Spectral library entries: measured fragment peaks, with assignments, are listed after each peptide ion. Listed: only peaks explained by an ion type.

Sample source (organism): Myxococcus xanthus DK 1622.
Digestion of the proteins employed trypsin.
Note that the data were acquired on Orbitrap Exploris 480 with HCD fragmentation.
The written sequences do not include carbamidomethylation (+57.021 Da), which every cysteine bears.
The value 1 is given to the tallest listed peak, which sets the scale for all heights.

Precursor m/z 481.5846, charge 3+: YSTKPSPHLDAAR
mz = 251.105, h = 0.12, ion = b2
mz = 317.192, h = 0.30, ion = y3
mz = 341.687, h = 0.32, ion = y6++
mz = 390.212, h = 1.00, ion = y7++
mz = 427.229, h = 0.26, ion = y12+++
mz = 432.220, h = 0.30, ion = y4
mz = 433.732, h = 0.14, ion = y8++
mz = 449.723, h = 0.21, ion = b8++
mz = 473.256, h = 0.39, ion = y9-H2O++
mz = 473.749, h = 0.24, ion = y9-NH3++
mz = 545.305, h = 0.64, ion = y5
mz = 546.301, h = 0.43, ion = y10++
mz = 596.832, h = 0.18, ion = y11++
mz = 640.343, h = 0.29, ion = y12++
mz = 640.847, h = 0.29, ion = y12++ iso1
mz = 682.356, h = 0.23, ion = y6
mz = 779.424, h = 0.29, ion = y7
mz = 963.500, h = 0.70, ion = y9
Match confidence: 0.99

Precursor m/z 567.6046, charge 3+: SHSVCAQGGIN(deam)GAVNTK
mz = 286.120, h = 0.07, ion = b5++
mz = 312.132, h = 0.03, ion = b3
mz = 321.638, h = 0.07, ion = b6++
mz = 362.205, h = 0.16, ion = y3
mz = 385.665, h = 0.05, ion = b7++
mz = 393.189, h = 0.05, ion = b4-H2O
mz = 405.175, h = 0.06, ion = b8-H2O++
mz = 405.666, h = 0.04, ion = b8-NH3++
mz = 409.225, h = 0.03, ion = y8++
mz = 411.200, h = 0.06, ion = b4
mz = 414.178, h = 0.10, ion = b8++
mz = 442.694, h = 0.03, ion = b9++
mz = 461.273, h = 0.08, ion = y4
mz = 532.314, h = 0.05, ion = y5
mz = 571.229, h = 0.10, ion = b5
mz = 589.330, h = 0.15, ion = y6
mz = 642.270, h = 0.11, ion = b6
mz = 686.351, h = 0.08, ion = y7-H2O
mz = 687.339, h = 0.08, ion = y7-NH3
mz = 704.358, h = 1.00, ion = y7
mz = 770.321, h = 0.08, ion = b7
mz = 817.444, h = 0.09, ion = y8
mz = 827.354, h = 0.04, ion = b8
mz = 866.362, h = 0.04, ion = b9-H2O
mz = 867.345, h = 0.10, ion = b9-NH3
mz = 874.464, h = 0.08, ion = y9
mz = 884.371, h = 0.39, ion = b9
mz = 931.483, h = 0.23, ion = y10
Match confidence: 0.98